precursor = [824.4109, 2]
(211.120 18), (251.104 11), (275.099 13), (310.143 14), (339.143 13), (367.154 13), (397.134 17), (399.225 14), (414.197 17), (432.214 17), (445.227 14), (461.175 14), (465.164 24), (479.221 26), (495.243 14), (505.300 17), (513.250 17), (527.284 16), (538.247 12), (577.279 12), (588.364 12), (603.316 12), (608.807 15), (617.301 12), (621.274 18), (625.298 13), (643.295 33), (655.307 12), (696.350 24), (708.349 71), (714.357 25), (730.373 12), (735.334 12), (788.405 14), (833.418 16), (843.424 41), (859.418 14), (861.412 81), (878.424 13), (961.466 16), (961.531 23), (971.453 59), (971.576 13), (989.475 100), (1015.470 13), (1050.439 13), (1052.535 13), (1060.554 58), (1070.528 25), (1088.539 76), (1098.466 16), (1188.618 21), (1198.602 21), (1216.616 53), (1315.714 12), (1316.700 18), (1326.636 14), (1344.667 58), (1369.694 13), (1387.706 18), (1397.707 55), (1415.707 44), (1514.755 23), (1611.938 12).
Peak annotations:
414.197,y4-H2O
432.214,y4
495.243,b8^2
608.807,b10^2
625.298,b5-H2O
643.295,b5
696.350,b6-H2O
708.349,b12^2
714.357,b6
833.418,a7
843.424,b7-H2O
861.412,b7
971.453,b8-H2O
989.475,b8
1060.554,a9
1070.528,b9-H2O
1088.539,b9
1188.618,a10
1198.602,b10-H2O
1216.616,b10
1326.636,b11-H2O
1344.667,b11
1387.706,a12
1397.707,b12-H2O
1415.707,b12
1514.755,b13
Ranked matches:
- EEDLRAFQVQQAVD (confident, 99%)
PTMs: none
Calculated mass: 1646.7900 Da
Intensity explained: 64%
Backbone bonds with an ion: 9 of 13
Organism: Homo sapiens
Measured neutral mass: 1646.807 Da

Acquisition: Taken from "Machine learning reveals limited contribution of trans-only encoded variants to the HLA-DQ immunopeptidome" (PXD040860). The sample is from Homo sapiens. Recorded for this sample: run type: fraction series; strain: IHW09061; material: HLA-homozygous B lymphoblastoid cells; medium: RPMI with 15% fetal bovine serum and sodium pyruvate; extract: HLA-DQ-bound peptides (SPVL3 antibody affinity eluate); fraction: RP-HPLC fraction 20. Undigested sample; no protease applied. Instrument for these spectra: TripleTOF 5600.